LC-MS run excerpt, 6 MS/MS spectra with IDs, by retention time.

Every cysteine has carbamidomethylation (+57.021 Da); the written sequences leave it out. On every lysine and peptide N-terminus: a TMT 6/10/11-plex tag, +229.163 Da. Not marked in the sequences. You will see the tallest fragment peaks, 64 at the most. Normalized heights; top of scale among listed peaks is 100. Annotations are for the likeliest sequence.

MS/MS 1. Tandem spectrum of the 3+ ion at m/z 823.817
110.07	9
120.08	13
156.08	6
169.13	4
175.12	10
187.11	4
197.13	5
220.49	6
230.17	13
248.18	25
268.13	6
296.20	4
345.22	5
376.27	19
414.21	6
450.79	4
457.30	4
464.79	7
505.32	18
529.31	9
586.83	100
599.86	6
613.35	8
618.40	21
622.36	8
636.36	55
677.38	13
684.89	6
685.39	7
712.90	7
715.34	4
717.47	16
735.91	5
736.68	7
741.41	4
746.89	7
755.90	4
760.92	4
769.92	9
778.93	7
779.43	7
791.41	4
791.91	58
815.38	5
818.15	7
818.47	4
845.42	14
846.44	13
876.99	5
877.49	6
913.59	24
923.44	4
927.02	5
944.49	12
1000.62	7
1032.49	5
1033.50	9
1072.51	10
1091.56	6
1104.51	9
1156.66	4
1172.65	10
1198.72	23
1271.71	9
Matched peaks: immonium H 110.07, immonium F 120.08, int VP-CO 169.13, int VP 197.13, cleaved tag 230.17, int PVV 296.20, y1 376.27, y6²⁺ 457.30, b4²⁺ 464.79, y2 505.32, b5²⁺ 529.31, b6²⁺ 586.83, y9²⁺ 599.86, y3 618.40, b7²⁺ 636.36, b8²⁺ 684.89, b8²⁺ 13C 685.39, y4 717.47, b10-H2O²⁺ 769.92, b10²⁺ 778.93, b10²⁺ 13C 779.43, precursor-NH3³⁺ 818.15, b12²⁺ 876.99, b12²⁺ 13C 877.49, y6 913.59, y7 1000.62, b6 1172.65, y9 1198.72, b7 1271.71
Matches:
1) KGFHEDVPTSPVVIEK, 0.99
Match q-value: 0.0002 | Protein: Peptidyl-prolyl cis-trans isomerase (DQK91_13700, A0A6P1ZFC3) | Protein positions: 144-159 | Protein's organism: Oceanidesulfovibrio marinus

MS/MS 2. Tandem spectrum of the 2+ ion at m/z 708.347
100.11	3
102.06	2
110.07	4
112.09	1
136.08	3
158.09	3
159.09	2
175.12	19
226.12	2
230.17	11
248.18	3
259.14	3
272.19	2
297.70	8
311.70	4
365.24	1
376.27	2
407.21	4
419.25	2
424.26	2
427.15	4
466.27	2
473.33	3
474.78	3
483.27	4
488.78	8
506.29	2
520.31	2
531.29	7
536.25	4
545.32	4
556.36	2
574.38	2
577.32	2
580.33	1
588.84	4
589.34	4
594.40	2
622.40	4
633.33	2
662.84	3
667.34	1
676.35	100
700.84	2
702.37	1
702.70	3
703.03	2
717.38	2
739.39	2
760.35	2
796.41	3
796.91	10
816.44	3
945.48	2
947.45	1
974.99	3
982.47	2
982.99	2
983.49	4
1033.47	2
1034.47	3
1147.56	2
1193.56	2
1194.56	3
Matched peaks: immonium E 102.06, immonium R-NH3 112.09, y1-NH3 158.09, y1 175.12, cleaved tag 230.17, y2-NH3 259.14, y3 407.21, y4 536.25, precursor-CH4SO²⁺ 676.35, y6-H2O 760.35, b6-CH4SO 816.44, b7-CH4SO 945.48, y8 982.47
Matches:
1) GM[+15.9949]GFLEEMTR, 0.90
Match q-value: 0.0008 | Protein: 4-alpha-glucanotransferase (malQ, A0A6P1ZBY7) | Protein positions: 490-499 | Protein's organism: Oceanidesulfovibrio marinus

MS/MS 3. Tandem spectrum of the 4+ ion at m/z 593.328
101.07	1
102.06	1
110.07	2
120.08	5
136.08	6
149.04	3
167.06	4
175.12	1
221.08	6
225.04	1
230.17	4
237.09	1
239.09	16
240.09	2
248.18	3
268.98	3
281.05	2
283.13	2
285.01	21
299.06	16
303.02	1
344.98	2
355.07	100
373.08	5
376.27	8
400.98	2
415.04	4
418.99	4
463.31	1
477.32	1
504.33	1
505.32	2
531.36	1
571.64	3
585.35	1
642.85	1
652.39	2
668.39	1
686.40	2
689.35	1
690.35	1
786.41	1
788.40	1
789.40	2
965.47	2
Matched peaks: immonium Q 101.07, immonium E 102.06, immonium H 110.07, cleaved tag 230.17, y1 376.27, b4 585.35, y10²⁺ 642.85, b5-H2O 668.39, b5 686.40, y13²⁺ 786.41
Matches:
1) NAGLTIGETGGIQVDAHMK, 0.90
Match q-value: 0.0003

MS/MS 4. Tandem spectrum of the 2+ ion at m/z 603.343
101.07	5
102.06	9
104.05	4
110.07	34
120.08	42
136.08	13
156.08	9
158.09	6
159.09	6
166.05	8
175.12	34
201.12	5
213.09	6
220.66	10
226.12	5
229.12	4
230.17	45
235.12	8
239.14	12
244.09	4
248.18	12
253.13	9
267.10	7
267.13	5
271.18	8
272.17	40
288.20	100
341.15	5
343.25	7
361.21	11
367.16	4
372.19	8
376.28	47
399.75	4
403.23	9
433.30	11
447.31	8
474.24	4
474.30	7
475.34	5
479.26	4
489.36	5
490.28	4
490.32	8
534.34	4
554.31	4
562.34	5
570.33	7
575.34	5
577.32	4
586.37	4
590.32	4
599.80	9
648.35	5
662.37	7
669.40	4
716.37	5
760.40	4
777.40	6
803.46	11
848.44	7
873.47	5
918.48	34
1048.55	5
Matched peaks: immonium M 104.05, y1-NH3 158.09, y1 175.12, cleaved tag 230.17, y2-NH3 271.18, y2 288.20, b1 361.21, y3 403.23, b2 474.30, b3 575.34, b5 803.46, b6 918.48
Matches:
1) MITLDDLR, 0.99
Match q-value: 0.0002

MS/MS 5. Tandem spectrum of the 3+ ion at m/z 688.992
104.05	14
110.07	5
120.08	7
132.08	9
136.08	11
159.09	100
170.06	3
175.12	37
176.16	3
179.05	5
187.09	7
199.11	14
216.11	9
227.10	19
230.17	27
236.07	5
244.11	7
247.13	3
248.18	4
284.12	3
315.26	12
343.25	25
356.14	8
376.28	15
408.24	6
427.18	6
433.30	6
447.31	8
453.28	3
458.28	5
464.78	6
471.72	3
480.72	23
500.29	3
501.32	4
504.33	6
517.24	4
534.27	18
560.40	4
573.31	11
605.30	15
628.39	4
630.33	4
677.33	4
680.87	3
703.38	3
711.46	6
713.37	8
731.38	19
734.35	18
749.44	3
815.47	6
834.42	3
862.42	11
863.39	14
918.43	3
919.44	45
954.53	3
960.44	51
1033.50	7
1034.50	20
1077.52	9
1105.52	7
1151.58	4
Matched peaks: immonium M 104.05, immonium F 120.08, immonium W 159.09, y1 175.12, int PE-CO 199.11, int GW-CO 216.11, int PE 227.10, cleaved tag 230.17, int GW 244.11, a1 315.26, b1 343.25, int PEE 356.14, int PEEA 427.18, b2 458.28, y8-H2O²⁺ 471.72, y8²⁺ 480.72, y4-NH3 517.24, y4 534.27, b3 573.31, y5 605.30, b4 630.33, a5 703.38, b5-H2O 713.37, b5 731.38, y6 734.35, a6 834.42, b6 862.42, y7 863.39, b7 919.44, y8 960.44, a8 1077.52, b8 1105.52
Matches:
1) LDDGTMGWPEEAPFDR, 0.99
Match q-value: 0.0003 | Protein: Protein-L-isoaspartate O-methyltransferase (pcm, A0ABX6NDH7) | Protein positions: 134-149 | Protein's organism: Oceanidesulfovibrio marinus

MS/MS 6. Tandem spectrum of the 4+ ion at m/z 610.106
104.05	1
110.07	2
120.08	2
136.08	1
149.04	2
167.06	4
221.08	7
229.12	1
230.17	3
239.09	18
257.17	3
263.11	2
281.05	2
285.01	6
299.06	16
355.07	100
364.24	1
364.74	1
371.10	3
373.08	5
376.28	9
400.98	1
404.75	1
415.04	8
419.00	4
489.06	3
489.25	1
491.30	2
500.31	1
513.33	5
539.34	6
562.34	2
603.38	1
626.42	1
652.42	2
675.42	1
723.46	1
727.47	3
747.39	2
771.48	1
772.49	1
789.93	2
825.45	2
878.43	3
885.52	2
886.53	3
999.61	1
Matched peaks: immonium F 120.08, cleaved tag 230.17, y1 376.28, y2 491.30, y3 562.34, y4 675.42, y11-H2O²⁺ 747.39, y5-NH3 771.48, b9²⁺ 789.93, b10²⁺ 825.45
Matches:
1) KIPEFFDNEAILADK, 0.90
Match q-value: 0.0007

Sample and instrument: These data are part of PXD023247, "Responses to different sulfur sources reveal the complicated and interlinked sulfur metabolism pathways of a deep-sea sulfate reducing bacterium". The sample was sourced from Oceanidesulfovibrio marinus. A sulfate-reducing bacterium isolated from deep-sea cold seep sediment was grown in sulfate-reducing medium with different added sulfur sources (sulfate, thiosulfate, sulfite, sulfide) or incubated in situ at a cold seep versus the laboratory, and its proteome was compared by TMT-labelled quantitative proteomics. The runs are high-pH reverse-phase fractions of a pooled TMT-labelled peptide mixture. The sample: run type: fraction series; strain: CS1; material: cells. Protein digestion was performed with trypsin. Recorded with HCD fragmentation (instrument: Q Exactive Plus).